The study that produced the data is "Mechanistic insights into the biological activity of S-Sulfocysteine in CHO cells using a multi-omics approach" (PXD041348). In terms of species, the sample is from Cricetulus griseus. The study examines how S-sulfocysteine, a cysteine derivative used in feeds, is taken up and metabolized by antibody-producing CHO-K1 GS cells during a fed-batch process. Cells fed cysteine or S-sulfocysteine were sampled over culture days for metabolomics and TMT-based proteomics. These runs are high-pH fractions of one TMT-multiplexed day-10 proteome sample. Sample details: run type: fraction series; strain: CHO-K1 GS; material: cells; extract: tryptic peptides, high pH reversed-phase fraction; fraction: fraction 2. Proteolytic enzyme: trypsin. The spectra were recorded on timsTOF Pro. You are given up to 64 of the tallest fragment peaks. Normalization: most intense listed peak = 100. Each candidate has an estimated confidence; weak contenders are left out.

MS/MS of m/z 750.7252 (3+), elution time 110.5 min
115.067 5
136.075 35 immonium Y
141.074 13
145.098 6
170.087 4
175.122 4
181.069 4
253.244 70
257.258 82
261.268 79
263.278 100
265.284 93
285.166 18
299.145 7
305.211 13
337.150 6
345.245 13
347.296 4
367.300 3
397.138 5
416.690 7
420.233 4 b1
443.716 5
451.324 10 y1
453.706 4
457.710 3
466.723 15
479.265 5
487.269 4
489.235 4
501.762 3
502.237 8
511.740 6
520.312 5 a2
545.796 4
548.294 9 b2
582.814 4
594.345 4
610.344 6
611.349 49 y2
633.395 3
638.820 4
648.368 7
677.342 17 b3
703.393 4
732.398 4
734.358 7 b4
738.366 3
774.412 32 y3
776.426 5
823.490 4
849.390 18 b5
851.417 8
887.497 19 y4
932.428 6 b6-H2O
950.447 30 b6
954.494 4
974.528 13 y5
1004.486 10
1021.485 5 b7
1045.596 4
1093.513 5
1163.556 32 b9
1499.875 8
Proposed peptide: [TMTpro]-DQEGDTAAALSLYC[Carbamidomethyl]K[TMTpro], probability 99%
Modifications: a TMTpro tag on the N-terminus, carbamidomethylation on C14 and a TMTpro tag on K15
Chemical formula: C84[13C]14H158N20[15N]4O33S
Error: +1.9 ppm
Share of listed intensity explained: 30%
Measured neutral mass: 2249.154 Da
Order not shown by the fragments: none